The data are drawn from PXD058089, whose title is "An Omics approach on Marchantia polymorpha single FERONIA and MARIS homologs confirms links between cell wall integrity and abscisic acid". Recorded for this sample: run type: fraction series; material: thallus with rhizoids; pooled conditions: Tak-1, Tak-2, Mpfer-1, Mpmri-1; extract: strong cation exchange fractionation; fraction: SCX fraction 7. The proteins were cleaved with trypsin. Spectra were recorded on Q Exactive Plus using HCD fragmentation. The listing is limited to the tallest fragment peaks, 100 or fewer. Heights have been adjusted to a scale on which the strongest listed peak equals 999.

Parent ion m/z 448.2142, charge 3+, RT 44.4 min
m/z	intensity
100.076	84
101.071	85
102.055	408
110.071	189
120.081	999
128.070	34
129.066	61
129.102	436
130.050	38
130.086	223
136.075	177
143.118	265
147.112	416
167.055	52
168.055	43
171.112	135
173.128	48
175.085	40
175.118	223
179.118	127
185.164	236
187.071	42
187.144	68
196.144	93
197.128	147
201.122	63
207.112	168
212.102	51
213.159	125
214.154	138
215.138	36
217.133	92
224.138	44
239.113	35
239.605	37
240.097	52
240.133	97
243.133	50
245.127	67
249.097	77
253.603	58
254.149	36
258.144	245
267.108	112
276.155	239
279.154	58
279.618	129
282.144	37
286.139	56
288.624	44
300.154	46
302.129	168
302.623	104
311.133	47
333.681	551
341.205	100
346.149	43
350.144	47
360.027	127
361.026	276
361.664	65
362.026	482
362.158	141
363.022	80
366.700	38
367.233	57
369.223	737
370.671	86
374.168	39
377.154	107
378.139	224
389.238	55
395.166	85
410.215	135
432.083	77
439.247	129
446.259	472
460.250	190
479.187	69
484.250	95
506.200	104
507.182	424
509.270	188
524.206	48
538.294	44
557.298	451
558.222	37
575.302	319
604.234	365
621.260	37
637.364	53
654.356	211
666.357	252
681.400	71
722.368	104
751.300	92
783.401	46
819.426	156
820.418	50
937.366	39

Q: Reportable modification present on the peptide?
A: No reportable modification.

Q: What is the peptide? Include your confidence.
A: QEHEPFEGLEK
Est. probability: 0.99

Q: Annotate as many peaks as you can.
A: 101.071 a1; 102.055 imm. E; 110.071 imm. H; 120.081 imm. F; 129.102 y1-H2O; 130.086 y1-NH3; 143.118 internal GL-CO; 147.112 y1; 171.112 internal GL; 187.071 internal EG; 215.138 internal LE-CO; 217.133 internal PF-CO; 239.113 internal EH-CO; 240.097 b2-H2O; 243.133 internal LE; 245.127 internal PF; 249.097 internal EH-H2O; 253.603 b4-H2O 2+; 258.144 y2-H2O; 267.108 internal EH; 276.155 y2; 282.144 internal EGL-H2O; 300.154 internal EGL; 302.129 b5-H2O 2+; 302.623 b5-NH3 2+; 311.133 b5 2+; 374.168 internal EPF; 377.154 b3-H2O; 378.139 b3-NH3; 389.238 y3; 395.166 b3; 410.215 y7 2+; 446.259 y4; 506.200 b4-H2O; 507.182 b4-NH3; 524.206 b4; 575.302 y5; 604.234 b5-NH3; 621.260 b5; 722.368 y6; 751.300 b6-NH3; 819.426 y7; 937.366 b8-NH3